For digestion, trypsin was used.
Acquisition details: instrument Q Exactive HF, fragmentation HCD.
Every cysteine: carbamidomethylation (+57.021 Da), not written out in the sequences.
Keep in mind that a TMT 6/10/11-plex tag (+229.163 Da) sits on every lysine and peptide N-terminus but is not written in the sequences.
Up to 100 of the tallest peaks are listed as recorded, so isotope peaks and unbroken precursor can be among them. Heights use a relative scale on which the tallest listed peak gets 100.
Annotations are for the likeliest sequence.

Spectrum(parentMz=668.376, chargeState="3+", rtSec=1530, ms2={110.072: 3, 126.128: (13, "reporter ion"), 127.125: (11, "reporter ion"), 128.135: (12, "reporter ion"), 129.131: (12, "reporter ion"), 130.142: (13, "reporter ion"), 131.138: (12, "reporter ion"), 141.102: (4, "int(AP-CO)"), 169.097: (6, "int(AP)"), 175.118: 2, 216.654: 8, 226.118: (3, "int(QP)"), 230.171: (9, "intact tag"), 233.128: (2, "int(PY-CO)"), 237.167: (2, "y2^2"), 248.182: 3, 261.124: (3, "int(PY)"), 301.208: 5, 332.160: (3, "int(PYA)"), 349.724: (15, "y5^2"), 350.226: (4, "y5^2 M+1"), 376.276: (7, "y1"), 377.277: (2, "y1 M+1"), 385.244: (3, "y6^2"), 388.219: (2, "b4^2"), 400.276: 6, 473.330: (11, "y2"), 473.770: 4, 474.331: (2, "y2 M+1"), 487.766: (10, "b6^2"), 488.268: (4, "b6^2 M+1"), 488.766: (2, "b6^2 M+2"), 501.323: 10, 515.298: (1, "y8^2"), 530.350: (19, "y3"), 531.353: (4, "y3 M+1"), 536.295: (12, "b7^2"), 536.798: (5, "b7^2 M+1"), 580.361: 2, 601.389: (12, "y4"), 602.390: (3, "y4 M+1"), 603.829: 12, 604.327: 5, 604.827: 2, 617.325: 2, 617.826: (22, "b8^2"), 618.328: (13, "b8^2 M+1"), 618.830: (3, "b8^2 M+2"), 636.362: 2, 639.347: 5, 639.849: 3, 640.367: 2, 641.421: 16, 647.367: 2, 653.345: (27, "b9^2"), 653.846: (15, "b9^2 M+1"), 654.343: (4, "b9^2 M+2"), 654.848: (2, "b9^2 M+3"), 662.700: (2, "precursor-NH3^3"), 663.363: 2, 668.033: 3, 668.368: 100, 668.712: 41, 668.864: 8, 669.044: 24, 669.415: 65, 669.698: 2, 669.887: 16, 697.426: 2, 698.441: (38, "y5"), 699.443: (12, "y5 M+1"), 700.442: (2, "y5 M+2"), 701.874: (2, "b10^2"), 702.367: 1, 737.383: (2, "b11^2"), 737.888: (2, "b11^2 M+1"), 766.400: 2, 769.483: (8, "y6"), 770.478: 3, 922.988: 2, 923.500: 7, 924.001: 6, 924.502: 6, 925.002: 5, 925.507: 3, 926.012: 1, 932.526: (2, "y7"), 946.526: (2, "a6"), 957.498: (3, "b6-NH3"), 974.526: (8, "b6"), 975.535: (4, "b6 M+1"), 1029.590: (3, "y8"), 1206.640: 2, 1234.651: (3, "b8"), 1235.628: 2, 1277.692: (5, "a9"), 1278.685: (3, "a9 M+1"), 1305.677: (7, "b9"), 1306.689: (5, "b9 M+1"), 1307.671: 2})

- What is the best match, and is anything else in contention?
  YRPEAQPYAPAGPK, 99%

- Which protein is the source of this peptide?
  Tight junction protein ZO-1 (Tjp1, A0A0G2K2P5), residues 1170 to 1183.

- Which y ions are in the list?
  y1, y2, y3, y4, y5, y6, y7 and y8.